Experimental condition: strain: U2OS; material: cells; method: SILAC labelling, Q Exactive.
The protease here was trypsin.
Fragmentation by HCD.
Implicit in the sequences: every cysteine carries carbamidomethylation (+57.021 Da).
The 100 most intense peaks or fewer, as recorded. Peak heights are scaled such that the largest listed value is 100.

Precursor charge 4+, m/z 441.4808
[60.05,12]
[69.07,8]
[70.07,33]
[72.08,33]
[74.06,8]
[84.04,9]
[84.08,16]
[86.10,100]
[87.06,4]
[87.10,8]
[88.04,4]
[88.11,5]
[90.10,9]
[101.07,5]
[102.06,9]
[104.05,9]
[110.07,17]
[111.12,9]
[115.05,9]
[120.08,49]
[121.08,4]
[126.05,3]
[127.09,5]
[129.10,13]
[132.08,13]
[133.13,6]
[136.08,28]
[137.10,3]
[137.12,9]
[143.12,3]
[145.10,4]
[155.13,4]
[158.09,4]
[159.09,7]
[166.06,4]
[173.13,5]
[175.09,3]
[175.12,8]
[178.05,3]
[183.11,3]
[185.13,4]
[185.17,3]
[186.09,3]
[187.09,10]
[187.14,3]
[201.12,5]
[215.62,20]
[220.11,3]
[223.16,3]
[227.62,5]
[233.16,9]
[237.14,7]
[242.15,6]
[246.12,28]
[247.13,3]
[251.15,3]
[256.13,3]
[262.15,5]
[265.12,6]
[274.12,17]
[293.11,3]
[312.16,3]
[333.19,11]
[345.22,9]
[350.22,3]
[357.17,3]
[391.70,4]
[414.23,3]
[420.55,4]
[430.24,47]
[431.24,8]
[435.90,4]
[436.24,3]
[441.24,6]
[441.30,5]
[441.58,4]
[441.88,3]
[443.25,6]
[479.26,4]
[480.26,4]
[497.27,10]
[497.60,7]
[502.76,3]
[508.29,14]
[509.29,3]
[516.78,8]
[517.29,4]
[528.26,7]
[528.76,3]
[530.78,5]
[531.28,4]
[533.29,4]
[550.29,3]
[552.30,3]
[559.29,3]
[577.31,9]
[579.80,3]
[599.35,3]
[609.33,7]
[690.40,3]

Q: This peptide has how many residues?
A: Residues: 14.

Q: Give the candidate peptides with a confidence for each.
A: SWYEKNKHIFPASR (confidence 99%)

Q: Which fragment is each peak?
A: 175.12 (y1); 262.15 (y2); 333.19 (y3); 430.24 (y4); 215.62 (y4++); 577.31 (y5); 690.40 (y6); 414.23 (y7++); 599.35 (y10++); 497.27 (y12+++); 559.29 (y13+++); 274.12 (b2); 158.09 (y1-NH3); 528.26 (b8-H2O++); 60.05 (a1); 246.12 (a2); 223.16 (int HI-CO); 251.15 (int HI); 256.13 (int PAS); 265.12 (int YE-CO); 293.11 (int YE); 70.07 (imm(P)); 84.04 (imm(E-H2O)); 84.08 (imm(K-NH3)); 86.10 (imm(L/I)); 87.06 (imm(N)); 102.06 (imm(E)); 110.07 (imm(H)); 120.08 (imm(F)); 136.08 (imm(Y)); 159.09 (imm(W)); 87.10 (imm(L/I) M+1); 121.08 (imm(F) M+1); 247.13 (a2 M+1); 431.24 (y4 M+1); 497.60 (y12+++ M+1); 528.76 (b8-H2O++ M+1)

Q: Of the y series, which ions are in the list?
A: y1, y2, y3, y4, y5, y6, y7, y10, y12 and y13.

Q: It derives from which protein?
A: Protein FAM50A (FAM50A, Q14320), residues 310 to 323; the same sequence is also encoded elsewhere (other genes: 1).

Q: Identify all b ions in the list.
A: b2.

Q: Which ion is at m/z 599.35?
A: m/z: 599.35 | Ion: y10++ | Description: the last 10 residues (KNKHIFPASR), charge 2+